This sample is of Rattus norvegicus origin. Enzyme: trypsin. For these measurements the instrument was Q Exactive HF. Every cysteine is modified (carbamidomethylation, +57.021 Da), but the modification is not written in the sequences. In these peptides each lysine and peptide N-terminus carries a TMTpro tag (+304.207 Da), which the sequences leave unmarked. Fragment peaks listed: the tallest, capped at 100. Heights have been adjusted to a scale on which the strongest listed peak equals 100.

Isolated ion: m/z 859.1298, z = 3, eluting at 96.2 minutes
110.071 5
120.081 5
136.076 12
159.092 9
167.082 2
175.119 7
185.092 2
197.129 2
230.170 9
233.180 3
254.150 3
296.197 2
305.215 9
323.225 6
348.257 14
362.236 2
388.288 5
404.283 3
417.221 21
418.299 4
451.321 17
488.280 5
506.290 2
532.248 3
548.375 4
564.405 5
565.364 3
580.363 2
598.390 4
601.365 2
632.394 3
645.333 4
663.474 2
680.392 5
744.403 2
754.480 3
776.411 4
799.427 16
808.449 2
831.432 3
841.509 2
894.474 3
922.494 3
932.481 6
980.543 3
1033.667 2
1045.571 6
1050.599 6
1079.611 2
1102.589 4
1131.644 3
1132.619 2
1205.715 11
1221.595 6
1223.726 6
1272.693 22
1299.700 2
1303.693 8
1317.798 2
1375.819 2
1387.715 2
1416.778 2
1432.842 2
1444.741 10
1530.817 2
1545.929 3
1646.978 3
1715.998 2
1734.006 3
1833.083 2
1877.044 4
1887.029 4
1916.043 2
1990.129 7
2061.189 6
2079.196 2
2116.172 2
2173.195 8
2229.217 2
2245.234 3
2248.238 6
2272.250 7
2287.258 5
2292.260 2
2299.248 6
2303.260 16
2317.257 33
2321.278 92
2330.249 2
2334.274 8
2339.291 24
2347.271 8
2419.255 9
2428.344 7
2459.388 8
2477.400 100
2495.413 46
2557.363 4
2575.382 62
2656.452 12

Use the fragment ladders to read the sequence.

The neutral mass of the precursor (m/z 859.1298, 3+) is 2574.368 Da.

The y series goes from the C-terminus, and its starting value is water plus a proton (19.018):
y1 175.119: +156.101 = R
y3 417.221: +242.102 = a gap, perhaps N + Q
y4 532.248: +115.027 = D
y5 645.333: +113.085 = L/I
y6 744.403: +99.070 = V
y7 831.432: +87.029 = S
y8 932.481: +101.049 = T
y9 1045.571: +113.090 = L/I
y10 1102.589: +57.018 = G
y12 1272.693: +170.104 = a gap, perhaps A + V, or G + L/I
y13 1387.715: +115.022 = D
y14 1444.741: +57.026 = G
y15 1877.044: +432.303 = K(+304.21)
y16 1990.129: +113.085 = L/I
Gap between the last y ion and the whole peptide (MH+): 585.25 = a gap (residues unknown)

Starting from a proton (1.007), the b series reads from the N-terminus:
b1 362.236: +361.229 = G with the terminal +304.21
b 1131.644: +769.408 = a gap (residues unknown)
b 1303.693: +172.049 = a gap, perhaps D + G
b 1416.778: +113.085 = L/I
b 1530.817: +114.039 = tentatively N, or G + G

Between the cleavages of b 362.236 and y 1990.129, by the precursor mass: 224.02 = a gap (residues unknown)
Between the cleavages of b 1416.778 and y 1102.589, by the precursor mass: 57.02 = G

These steps get as far as G<gap 224.02>LKGDLGGLTSVLD<gap 242.102>R, leaving the gaps open. Leu and Ile weigh the same, so both are written L.

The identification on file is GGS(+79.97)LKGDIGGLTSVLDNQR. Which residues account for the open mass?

- GS(+79.97): calculated 224.020, observed 224.02
- NQ: calculated 242.102, observed 242.102
Its calculated mass is 2574.366 Da, and the precursor gives 2574.368.

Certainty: secure
Matched peaks: 175.12 y1 | 305.22 cleaved tag | 362.24 b1 | 417.22 y3 | 488.28 b3-H3PO4 | 532.25 y4 | 601.37 b4-H3PO4 | 645.33 y5 | 744.40 y6 | 831.43 y7 | 932.48 y8 | 1033.67 b5-H3PO4 | 1045.57 y9 | 1102.59 y10 | 1131.64 b5 | 1205.72 b7-H3PO4 | 1272.69 y12 | 1303.69 b7 | 1375.82 b9-H3PO4 | 1387.72 y13 | 1416.78 b8 | 1432.84 b10-H3PO4 | 1444.74 y14 | 1530.82 b10 | 1545.93 b11-H3PO4 | 1646.98 b12-H3PO4 | 1734.01 b13-H3PO4 | 1833.08 b14-H3PO4 | 1877.04 y15 | 1990.13 y16 | 2061.19 b16-H3PO4 | 2116.17 y18-H3PO4 | 2575.38 p